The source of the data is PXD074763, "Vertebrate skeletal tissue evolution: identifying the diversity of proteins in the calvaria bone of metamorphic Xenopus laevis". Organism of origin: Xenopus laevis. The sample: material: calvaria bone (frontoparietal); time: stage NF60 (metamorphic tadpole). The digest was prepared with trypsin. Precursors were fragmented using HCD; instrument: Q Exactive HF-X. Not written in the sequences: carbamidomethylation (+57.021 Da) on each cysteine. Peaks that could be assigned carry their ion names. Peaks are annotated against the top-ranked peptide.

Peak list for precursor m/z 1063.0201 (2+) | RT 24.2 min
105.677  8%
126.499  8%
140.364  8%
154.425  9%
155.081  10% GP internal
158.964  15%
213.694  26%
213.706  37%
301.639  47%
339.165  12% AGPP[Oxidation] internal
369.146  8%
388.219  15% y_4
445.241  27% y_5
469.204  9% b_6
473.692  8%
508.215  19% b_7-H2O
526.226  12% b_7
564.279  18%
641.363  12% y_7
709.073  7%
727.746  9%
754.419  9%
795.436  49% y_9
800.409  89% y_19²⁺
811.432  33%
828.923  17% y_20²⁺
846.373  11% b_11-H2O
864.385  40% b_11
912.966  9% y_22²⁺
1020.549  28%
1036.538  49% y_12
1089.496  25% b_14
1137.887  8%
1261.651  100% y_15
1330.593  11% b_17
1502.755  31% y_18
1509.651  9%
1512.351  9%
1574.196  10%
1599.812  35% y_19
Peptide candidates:
1) GEGGPAGPP[Oxidation]GAPGAP[Oxidation]GAPGPVGP[Oxidation]AGK (35%)
Neutral mass: 2124.026 Da